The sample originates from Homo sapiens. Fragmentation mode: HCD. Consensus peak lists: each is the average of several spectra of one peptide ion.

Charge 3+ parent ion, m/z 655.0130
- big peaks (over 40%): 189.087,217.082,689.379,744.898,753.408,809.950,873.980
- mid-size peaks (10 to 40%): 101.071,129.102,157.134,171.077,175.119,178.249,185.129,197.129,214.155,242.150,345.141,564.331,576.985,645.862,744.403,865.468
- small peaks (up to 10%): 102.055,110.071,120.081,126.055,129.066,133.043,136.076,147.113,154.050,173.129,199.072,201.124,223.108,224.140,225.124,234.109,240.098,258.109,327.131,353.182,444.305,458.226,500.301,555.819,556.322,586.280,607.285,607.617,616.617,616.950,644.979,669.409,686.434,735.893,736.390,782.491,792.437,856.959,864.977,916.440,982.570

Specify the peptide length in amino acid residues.
Residues: 16.

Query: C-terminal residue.
Arginine, i.e. R.

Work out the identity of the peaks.
101.07 (imm(Q)) | 102.06 (imm(E)) | 136.08 (imm(Y)) | 175.12 (y1) | 189.09 (a2) | 199.07 (b2-H2O) | 214.16 (internal-QL-CO) | 217.08 (b2) | 240.10 (internal-EQ-H2O) | 242.15 (internal-QL) | 258.11 (internal-EQ) | 327.13 (b3-H2O) | 345.14 (b3) | 444.31 (y3) | 458.23 (b4) | 500.30 (y8++) | 555.82 (y9-NH3++) | 556.32 (y4-NH3) | 564.33 (y9++) | 586.28 (b5) | 645.86 (y10++) | 669.41 (y5-NH3) | 686.43 (y5) | 689.38 (y11++) | 744.40 (y12-H2O++) | 744.90 (y12-NH3++) | 753.41 (y12++) | 782.49 (y6-NH3) | 809.95 (y13++) | 864.98 (y14-H2O++) | 865.47 (y14-NH3++) | 873.98 (y14++) | 982.57 (y8-NH3)

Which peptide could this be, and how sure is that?
1. SEQLQSYQAEIIELRR, 99%

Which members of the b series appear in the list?
b2, b3, b4 and b5.